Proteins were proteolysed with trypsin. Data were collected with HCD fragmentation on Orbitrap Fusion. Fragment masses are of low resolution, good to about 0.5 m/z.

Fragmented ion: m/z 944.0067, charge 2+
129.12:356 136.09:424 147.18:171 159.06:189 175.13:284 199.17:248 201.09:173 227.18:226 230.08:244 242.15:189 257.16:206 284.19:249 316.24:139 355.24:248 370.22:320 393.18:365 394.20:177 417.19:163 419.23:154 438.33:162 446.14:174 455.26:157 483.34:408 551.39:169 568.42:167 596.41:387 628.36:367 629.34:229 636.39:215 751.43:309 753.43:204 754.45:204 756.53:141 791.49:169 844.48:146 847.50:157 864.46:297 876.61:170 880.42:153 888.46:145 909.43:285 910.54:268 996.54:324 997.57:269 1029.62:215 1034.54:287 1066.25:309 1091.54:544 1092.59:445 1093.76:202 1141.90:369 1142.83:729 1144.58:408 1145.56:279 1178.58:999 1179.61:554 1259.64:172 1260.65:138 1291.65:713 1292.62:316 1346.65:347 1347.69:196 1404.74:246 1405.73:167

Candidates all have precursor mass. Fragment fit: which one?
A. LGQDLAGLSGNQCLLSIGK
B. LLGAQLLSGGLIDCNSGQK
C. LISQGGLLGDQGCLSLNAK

LLGAQLLSGGLIDCNSGQK (B). Number of matched b and y ions: 1 for A, 16 for B and 2 for C.

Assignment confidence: 99%
Annotated peaks: y1 +K 147.18 | y4 +SGQ 419.23 | y6 +CN 636.39 | y7 +D 751.43 | y8 +I 864.46 | y10 +GL 1034.54 | y11 +G 1091.54 | y12 +S 1178.58 | y13 +L 1291.65 | y14 +L 1404.74 | b2 +LL 227.18 | b3 +G 284.19 | b4 +A 355.24 | b5 +Q 483.34 | b6 +L 596.41 | y1-H2O 129.12 | y2-H2O 257.16 | a2 199.17 | a5 455.26 | a6 568.42 | y11 iso1 1092.59 | y12 iso1 1179.61 | y13 iso1 1292.62 | y14 iso1 1405.73